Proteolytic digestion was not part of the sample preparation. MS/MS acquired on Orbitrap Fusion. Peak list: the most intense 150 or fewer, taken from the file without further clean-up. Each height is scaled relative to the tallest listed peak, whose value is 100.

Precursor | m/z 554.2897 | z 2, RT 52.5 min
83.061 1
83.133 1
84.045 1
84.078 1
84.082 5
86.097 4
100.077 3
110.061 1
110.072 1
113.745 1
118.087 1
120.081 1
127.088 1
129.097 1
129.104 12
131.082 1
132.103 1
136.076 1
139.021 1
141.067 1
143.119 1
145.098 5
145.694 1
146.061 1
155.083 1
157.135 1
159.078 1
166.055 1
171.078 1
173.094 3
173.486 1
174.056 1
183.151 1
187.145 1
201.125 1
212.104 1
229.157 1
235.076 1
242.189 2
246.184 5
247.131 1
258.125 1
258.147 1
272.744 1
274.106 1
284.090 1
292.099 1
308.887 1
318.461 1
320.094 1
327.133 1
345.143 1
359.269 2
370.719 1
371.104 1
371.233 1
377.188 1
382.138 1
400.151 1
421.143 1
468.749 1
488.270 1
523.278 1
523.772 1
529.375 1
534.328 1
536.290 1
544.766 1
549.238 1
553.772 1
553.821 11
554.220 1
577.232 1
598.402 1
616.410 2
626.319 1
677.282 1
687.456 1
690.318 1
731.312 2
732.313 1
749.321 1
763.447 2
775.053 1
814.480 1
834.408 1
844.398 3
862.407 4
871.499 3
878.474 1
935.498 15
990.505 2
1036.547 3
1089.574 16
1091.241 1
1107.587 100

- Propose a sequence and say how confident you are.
  ATGDM[+15.9949]SGLLKV 0.99

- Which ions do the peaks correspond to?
  118.087 y1; 246.184 y2; 359.269 y3; 529.375 y5; 616.410 y6; 763.447 y7; 878.474 y8; 935.498 y9; 1036.547 y10; 173.094 b2; 345.143 b4; 749.321 b8; 862.407 b9; 990.505 b10; 100.077 y1-H2O; 229.157 y2-NH3; 598.402 y6-H2O; 814.480 y8-CH4SO; 871.499 y9-CH4SO; 155.083 b2-H2O; 212.104 b3-H2O; 327.133 b4-H2O; 731.312 b8-H2O; 844.398 b9-H2O; 145.098 a2; 834.408 a9; 1107.587 precursor; 258.147 internal-SGL; 274.106 internal-TGD; 292.099 internal-M[+15.9949]SG; 320.094 internal-GDM[+15.9949]; 371.233 internal-SGLL; 421.143 internal-TGDM[+15.9949]; 84.082 imm. K-NH3; 86.097 imm. L/I; 732.313 b8-H2O+i

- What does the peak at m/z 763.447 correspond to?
  m/z 763.447 corresponds to y7, i.e. the last 7 residues (MSGLLKV), charge 1+.

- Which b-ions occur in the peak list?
  b2, b4, b8, b9 and b10.

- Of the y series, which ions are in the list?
  y1, y2, y3, y5, y6, y7, y8, y9 and y10.

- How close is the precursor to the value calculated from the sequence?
  Calculated m/z: 554.2894; error: +0.6 ppm.